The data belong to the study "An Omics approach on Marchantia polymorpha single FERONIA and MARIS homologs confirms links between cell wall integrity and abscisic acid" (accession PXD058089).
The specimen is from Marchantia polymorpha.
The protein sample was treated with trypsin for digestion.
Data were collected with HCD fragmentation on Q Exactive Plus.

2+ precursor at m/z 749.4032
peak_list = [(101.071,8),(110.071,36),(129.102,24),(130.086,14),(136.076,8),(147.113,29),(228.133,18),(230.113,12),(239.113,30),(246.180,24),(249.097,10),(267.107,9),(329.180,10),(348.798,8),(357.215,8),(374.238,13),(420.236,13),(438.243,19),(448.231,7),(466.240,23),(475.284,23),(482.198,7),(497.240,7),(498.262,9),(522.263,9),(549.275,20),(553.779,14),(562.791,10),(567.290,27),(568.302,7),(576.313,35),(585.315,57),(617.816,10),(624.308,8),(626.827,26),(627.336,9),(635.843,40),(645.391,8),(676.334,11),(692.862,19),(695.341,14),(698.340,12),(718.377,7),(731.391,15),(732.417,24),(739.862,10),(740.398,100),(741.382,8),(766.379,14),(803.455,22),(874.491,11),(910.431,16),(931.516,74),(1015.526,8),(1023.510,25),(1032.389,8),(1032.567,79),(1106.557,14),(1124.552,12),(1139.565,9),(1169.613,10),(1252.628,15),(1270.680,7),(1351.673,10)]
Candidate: LNTHTGAASGITQVK (firm, 99%)
Mods: none; Calculated monoisotopic mass: 1496.7947 Da; Matched intensity: 86%; Bonds covered: 14 of 14; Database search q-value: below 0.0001; Residues the ladder does not order: none
Interpreted peaks:
101.071	imm. Q
110.071	imm. H
129.102	y1-H2O
130.086	y1-NH3
147.113	y1
228.133	b2
230.113	internal TQ
239.113	internal TH
246.180	y2
329.180	b3
357.215	y3-NH3
374.238	y3
438.243	a4
448.231	b4-H2O
466.240	b4
475.284	y4
549.275	b5-H2O
553.779	b12-H2O^2+
562.791	b12^2+
567.290	b5
576.313	y12-H2O^2+
585.315	y12^2+
617.816	b13-H2O^2+
624.308	b6
626.827	b13^2+
627.336	y13-NH3^2+
635.843	y13^2+
645.391	y6
692.862	y14^2+
695.341	b7
732.417	y7
740.398	parent-H2O^2+
766.379	b8
803.455	y8
874.491	y9
910.431	b10
931.516	y10
1015.526	y11-NH3
1023.510	b11
1032.567	y11
1106.557	b12-H2O
1124.552	b12
1169.613	y12
1252.628	b13
1270.680	y13
1351.673	b14